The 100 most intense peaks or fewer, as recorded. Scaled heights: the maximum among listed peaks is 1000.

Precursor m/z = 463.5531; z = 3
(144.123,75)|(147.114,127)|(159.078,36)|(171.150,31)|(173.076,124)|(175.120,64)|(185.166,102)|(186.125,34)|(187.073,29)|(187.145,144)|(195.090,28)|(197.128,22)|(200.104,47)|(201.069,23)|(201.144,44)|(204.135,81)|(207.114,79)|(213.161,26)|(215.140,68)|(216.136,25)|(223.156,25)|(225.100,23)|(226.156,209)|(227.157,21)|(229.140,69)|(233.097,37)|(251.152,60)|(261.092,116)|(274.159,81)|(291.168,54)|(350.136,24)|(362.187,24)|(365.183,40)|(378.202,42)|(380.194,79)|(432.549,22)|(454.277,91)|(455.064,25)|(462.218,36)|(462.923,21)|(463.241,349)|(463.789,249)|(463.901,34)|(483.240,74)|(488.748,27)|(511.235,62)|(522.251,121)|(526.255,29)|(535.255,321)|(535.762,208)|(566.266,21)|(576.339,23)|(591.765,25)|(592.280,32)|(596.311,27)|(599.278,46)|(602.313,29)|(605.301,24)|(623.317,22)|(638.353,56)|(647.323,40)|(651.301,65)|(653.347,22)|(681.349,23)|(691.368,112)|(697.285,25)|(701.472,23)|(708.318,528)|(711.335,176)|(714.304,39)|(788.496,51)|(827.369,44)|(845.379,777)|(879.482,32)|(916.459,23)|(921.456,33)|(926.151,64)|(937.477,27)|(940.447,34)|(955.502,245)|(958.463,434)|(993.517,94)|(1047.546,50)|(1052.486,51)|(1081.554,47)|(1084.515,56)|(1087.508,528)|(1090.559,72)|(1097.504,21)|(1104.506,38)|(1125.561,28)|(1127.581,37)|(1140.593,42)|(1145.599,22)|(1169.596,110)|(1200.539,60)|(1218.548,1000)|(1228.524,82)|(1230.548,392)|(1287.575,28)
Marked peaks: y1 147.114, int GE-CO 159.078, y2-H2O 186.125, int GE 187.073, int HG 195.090, y2 204.135, int LH-CO 223.156, int ME-CO 233.097, int LH 251.152, int ME 261.092, a2 274.159, y3 291.168, int ELH-H2O 362.187, y4 378.202, int ELH 380.194, int MELH 511.235, y6 522.251, y11-H2O^2 535.255, y11-H2O^2+i 535.762, y7 651.301, a5 653.347, b5 681.349, y8 708.318, y9-H2O 827.369, y9 845.379, y10-H2O 940.447, y10 958.463, y11 1087.508, y12-H2O 1200.539, y12 1218.548
Top candidate: [Carbamidomethyl]-LMELHGEGSSSGK
Match probability: 0.85
Close rivals: something else, probability 0.15
Modifications: carbamidomethylation on the N-terminus
Formula: C56H93N17O22S
Calculated monoisotopic mass: 1387.6402 Da
Precursor mass error: -1.9 ppm
Intensity explained: 53%
Bond coverage: 11 of 12
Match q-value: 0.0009
Source protein: Small ribosomal subunit protein eS1 (RPS3A, P61247)
Taxon: Homo sapiens
Order not fixed by the main ion series: G8-S9

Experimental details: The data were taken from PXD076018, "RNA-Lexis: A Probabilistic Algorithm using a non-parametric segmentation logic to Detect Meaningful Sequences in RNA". The sample originates from Homo sapiens. Enzyme used for proteolysis: trypsin. Measurements were performed with Orbitrap Exploris 480 as the instrument. Fragment peaks have been charge-reduced to 1+ wherever their charge could be determined.